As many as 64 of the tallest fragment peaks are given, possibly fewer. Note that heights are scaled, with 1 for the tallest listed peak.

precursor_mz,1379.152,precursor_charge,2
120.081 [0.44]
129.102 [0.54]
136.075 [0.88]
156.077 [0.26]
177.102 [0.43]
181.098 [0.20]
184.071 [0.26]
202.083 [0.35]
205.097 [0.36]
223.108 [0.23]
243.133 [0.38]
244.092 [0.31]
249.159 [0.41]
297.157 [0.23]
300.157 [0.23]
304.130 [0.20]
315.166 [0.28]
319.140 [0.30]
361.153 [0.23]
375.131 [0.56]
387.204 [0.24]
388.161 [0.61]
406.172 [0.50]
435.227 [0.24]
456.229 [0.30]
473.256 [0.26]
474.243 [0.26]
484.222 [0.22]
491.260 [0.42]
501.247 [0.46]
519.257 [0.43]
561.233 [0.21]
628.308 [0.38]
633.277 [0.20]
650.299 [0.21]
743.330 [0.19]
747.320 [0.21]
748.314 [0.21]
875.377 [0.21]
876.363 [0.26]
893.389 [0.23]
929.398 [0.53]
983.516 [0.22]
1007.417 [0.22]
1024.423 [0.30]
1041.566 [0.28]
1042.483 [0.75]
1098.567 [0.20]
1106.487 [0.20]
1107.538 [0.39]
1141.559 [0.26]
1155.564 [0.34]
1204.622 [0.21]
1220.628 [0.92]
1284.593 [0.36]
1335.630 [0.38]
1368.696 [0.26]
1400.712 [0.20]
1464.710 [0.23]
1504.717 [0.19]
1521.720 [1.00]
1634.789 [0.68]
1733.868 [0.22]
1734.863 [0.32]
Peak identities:
120.08	immonium F
136.08	immonium Y
177.10	a2
181.10	y1
184.07	int. NS-H2O
202.08	int. NS
205.10	b2
243.13	int. LE
244.09	int. DQ
297.16	int. NSL-H2O
300.16	int. LGE
315.17	int. NSL
319.14	b3
375.13	int. MDQ
388.16	b4-H2O
406.17	b4
491.26	a5
501.25	b5-H2O
519.26	b5
633.28	b6-NH3
650.30	b6
747.32	b7-H2O
875.38	b8-H2O
876.36	b8-NH3
893.39	b8
1024.42	b9
1107.54	y9
1220.63	y10
1464.71	y12
1521.72	y13
1634.79	y14
1733.87	y15
1734.86	y15 iso1
Call: GFNSLMDQMVLGEDLRNEDLLEGY-[Amidated], probability 99%
Backbone bonds with an ion: 13 of 23; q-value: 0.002; Taxon: Diaphorina citri; Measured neutral mass: 2756.289 Da; Order taken from the database: G1-F2, D7-Q8, E13-D14, R16-G23

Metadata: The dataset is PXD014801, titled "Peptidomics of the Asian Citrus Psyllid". The biological material was derived from Diaphorina citri. The analysis was done without digesting the sample with a protease. Instrument used: Orbitrap Fusion Lumos.